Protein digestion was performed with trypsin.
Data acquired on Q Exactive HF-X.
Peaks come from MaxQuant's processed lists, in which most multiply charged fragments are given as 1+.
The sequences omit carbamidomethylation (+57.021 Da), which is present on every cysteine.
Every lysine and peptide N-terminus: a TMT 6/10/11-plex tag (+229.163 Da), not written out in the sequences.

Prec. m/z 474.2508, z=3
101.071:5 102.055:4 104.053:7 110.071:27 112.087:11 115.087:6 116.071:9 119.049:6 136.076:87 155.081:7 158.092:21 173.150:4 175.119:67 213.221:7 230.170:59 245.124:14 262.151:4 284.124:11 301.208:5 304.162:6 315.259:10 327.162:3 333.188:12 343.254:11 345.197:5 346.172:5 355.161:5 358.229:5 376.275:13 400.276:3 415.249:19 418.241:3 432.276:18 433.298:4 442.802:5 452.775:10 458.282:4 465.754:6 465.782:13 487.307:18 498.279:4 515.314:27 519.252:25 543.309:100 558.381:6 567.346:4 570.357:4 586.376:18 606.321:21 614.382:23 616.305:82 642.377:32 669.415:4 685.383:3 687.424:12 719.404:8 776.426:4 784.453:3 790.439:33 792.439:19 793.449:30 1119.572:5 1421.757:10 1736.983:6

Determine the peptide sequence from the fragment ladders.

Precursor m/z = 474.2508, charge = 3+, neutral mass = 1419.731 Da.

y-ion series, C-terminus onward, starting at 19.018 (water plus a proton):
y1 175.119: +156.101 = R
y2 262.151: +87.032 = S
y3 333.188: +71.037 = A
y 519.252: +186.064 = possibly W, or A + D, or E + G (order not shown)
y 616.305: +97.053 = P
Step from the final y ion to the whole peptide (MH+): 804.43 = an unread stretch

Beginning at a proton (1.007), read the b ions from the N-terminus:
b1 301.208: +300.201 = A with the terminal +229.16
b2 358.229: +57.021 = G
b3 415.249: +57.020 = G
b4 543.309: +128.060 = Q
b5 642.377: +99.068 = V

The complement of y 616.305 lies 163.06 from b 642.377: Y

Sequence with mass gaps: AGGQVYP<gap 186.064>ASR.

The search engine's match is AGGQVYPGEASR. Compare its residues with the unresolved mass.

Gap 186.064 -> GE (186.064)
The whole peptide comes to 1419.731 Da, against 1419.731 measured.

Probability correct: 99%
Peak assignments: b4 543.309; imm(Y) 136.076; y6 616.305; y1 175.119; tag ion 230.170; b5 642.377; a4 515.314; y5 519.252; a5 614.382; y1-17 158.092; b3 415.249; y2-17 245.124; y3 333.188; internal-PGE 284.124; imm(R-17) 112.087; internal-PG 155.081; internal-PGEA 355.161; imm(Q) 101.071; b1 301.208; b2 358.229; y2 262.151; imm(E) 102.055